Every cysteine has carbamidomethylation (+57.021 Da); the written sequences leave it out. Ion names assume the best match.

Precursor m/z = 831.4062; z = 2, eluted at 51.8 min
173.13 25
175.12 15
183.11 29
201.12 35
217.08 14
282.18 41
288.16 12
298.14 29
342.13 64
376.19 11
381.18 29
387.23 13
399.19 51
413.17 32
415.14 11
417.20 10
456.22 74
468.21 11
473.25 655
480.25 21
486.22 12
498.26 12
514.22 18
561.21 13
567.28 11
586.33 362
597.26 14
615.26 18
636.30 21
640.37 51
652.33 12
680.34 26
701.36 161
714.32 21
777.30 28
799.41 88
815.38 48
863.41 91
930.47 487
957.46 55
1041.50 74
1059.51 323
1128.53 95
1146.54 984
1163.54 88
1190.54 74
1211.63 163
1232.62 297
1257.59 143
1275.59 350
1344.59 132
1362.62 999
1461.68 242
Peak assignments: {"175.12": "y1 +R", "376.19": "y3 +NS", "473.25": "y4 +P", "586.33": "y5 +I", "701.36": "y6 +D", "930.47": "y8 +TQ", "1059.51": "y9 +E", "1146.54": "y10 +S", "1275.59": "y11 +E", "1362.62": "y12 +S", "1461.68": "y13 +V", "201.12": "b2 +VT", "387.23": "b4 +VS", "456.22": "y4-NH3", "1041.50": "y9-H2O", "1128.53": "y10-H2O", "183.11": "b2-H2O", "282.18": "b3-H2O", "498.26": "b5-H2O", "815.38": "b8-H2O", "173.13": "a2", "217.08": "SE internal", "288.16": "TVS internal", "417.20": "TVSE internal"}
Leading candidate: VTVSESETQDIPNSR
Assignment confidence: very strong, 99%
PTMs: none
Mass error: +4.5 ppm
Intensity explained: 76%
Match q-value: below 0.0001
From protein: DUF866 domain-containing protein (BN1205_082760, B9PTV6)
Residues: 42-56
Protein's organism: Toxoplasma gondii
Measured neutral mass: 1660.798 Da
Residues whose order the peaks leave open: V1-T2, T8-Q9, N13-S14

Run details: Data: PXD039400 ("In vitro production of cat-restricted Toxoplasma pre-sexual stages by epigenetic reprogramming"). Organisms in this study: Homo sapiens and Toxoplasma gondii RH. Proteolytic enzyme: trypsin. For these measurements the instrument was Q Exactive HF.